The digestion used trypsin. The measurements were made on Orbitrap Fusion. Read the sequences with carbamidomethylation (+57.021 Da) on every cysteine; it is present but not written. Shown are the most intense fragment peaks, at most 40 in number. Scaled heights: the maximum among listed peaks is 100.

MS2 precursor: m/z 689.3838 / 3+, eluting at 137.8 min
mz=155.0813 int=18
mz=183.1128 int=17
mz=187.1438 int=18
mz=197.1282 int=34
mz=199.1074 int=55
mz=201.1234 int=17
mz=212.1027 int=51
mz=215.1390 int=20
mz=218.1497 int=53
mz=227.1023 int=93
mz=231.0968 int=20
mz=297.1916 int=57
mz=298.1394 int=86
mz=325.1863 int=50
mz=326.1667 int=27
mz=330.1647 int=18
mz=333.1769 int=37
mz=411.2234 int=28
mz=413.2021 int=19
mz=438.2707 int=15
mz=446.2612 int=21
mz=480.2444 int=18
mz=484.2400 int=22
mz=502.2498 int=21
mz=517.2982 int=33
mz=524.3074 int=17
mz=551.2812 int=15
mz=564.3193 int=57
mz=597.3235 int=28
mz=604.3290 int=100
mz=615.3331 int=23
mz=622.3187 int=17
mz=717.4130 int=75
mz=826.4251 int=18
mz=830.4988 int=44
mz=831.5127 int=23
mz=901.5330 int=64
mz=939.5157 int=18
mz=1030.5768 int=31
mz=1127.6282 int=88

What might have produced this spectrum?
ITEVTAPGGLPEALLSALDAK
Est. probability: 0.99

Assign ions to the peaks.
218.1497 -> y2; 333.1769 -> y3; 446.2612 -> y4; 517.2982 -> y5; 604.3290 -> y6; 717.4130 -> y7; 830.4988 -> y8; 901.5330 -> y9; 1030.5768 -> y10; 1127.6282 -> y11; 564.3193 -> y11²⁺; 215.1390 -> b2; 615.3331 -> b6; 826.4251 -> b9; 939.5157 -> b10; 201.1234 -> y2-NH3; 197.1282 -> b2-H2O; 326.1667 -> b3-H2O; 597.3235 -> b6-H2O; 187.1438 -> a2; 155.0813 -> int. PG; 199.1074 -> int. PE-CO; 212.1027 -> int. PGG; 227.1023 -> int. PE; 231.0968 -> int. TE; 298.1394 -> int. PEA; 325.1863 -> int. PGGL; 330.1647 -> int. TEV; 411.2234 -> int. LPEA; 524.3074 -> int. PEALL; 551.2812 -> int. PGGLPE

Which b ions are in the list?
b2, b6, b9 and b10.

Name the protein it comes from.
Uncharacterized protein (SPO0951, Q5LUV1, Ruegeria pomeroyi), residues 136 to 156.

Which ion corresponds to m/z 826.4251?
The ion at m/z 826.4251 is b9, corresponding to the first 9 residues (ITEVTAPGG), charge 1+.